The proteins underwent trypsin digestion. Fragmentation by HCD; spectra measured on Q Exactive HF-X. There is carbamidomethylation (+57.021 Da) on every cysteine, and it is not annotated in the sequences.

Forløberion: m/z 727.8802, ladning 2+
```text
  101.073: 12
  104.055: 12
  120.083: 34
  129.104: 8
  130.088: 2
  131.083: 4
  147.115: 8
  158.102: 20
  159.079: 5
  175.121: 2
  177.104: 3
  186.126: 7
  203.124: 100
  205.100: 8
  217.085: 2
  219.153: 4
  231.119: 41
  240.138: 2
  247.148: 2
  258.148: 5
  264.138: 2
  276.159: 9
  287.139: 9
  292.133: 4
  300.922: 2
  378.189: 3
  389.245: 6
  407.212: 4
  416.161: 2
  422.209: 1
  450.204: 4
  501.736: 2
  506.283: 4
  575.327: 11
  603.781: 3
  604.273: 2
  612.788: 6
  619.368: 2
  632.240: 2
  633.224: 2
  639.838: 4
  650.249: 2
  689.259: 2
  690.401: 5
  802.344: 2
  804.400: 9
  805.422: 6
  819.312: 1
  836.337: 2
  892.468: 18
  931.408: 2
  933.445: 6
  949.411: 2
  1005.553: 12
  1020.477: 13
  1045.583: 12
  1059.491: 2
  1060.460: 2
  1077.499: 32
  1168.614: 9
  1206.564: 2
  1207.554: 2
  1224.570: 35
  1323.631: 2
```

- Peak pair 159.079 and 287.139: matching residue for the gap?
  They sit 128.060 apart, and that matches glutamine (Q) (residue mass 128.059).

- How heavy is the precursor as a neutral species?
  Applying (m/z − 1.00728) × 2 yields 1453.746 Da.

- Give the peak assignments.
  [(175.121, "y1"), (407.212, "y3"), (506.283, "y4"), (619.368, "y5"), (690.401, "y6"), (892.468, "y8"), (1005.553, "y9"), (1168.614, "y10"), (159.079, "b2"), (287.139, "b3"), (450.204, "b4"), (639.838, "y11-H2O++"), (131.083, "a2"), (422.209, "a4"), (101.073, "Q immonium"), (104.055, "M immonium")]

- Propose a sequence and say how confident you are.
  #1 SAQYLSDAIVTMR (very strong, 99%)
Probable second peptide in the scan: MVFGSENDWIEK/2 at m/z 727.85, with y1 147.115, b2 231.119, y2 276.159, b3 378.189, y3 389.245, y4 575.327, y6 804.400, y7 933.445, y8 1020.477, y9 1077.499, y10 1224.570, y11 1323.631